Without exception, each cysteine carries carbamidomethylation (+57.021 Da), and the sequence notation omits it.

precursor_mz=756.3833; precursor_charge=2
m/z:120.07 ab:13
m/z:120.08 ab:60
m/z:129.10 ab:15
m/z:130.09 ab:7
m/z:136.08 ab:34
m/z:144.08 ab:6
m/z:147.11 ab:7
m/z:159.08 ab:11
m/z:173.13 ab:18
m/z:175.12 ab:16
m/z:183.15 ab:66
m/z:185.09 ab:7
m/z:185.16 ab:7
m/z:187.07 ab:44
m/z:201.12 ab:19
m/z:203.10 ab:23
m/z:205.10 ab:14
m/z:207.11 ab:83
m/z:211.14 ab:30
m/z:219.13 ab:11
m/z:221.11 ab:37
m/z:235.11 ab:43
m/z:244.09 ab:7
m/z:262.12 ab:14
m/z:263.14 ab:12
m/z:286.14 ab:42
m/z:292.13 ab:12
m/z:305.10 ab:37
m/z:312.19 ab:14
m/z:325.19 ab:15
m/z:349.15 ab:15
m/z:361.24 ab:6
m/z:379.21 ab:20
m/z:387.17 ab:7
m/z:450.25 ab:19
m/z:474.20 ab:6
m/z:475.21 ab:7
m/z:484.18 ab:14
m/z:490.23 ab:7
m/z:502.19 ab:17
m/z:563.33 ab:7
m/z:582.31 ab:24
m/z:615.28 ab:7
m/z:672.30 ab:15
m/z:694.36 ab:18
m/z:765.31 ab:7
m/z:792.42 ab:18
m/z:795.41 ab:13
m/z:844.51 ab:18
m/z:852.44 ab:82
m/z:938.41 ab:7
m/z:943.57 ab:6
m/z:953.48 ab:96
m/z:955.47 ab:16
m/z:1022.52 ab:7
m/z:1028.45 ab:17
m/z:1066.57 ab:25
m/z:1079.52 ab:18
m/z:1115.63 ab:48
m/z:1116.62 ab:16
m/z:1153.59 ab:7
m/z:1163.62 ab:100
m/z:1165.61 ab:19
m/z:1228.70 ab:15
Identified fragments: {"175.12": "y1 +R", "379.21": "y3 +GF", "450.25": "y4 +A", "563.33": "y5 +L", "694.36": "y6 +M", "795.41": "y7 +T", "852.44": "y8 +G", "953.48": "y9 +T", "1066.57": "y10 +I", "1163.62": "y11 +P", "582.31": "y11(2+)", "235.11": "b2 +SF", "349.15": "b3 +N", "207.11": "a2", "159.08": "internal-TG", "183.15": "internal-PI-CO", "205.10": "internal-GF", "211.14": "internal-PI", "262.12": "internal-FN", "312.19": "internal-PIT", "325.19": "internal-NPI", "120.08": "Imm-F"}
Assignment: SFNPITGTMLAGFR (confidence 99%)
Chemical formula: C68H106N18O19S
Explained intensity: 54%
Cleavages seen: 11 of 13
Taxon: Homo sapiens

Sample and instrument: The biological source of the sample is Homo sapiens. Recorded for this sample: strain: K562; treatment: none (nuclear proteome); extract: nuclear extract, FASP digest; method: label-free, UPS2 spike-in. Fragment ions were generated by HCD.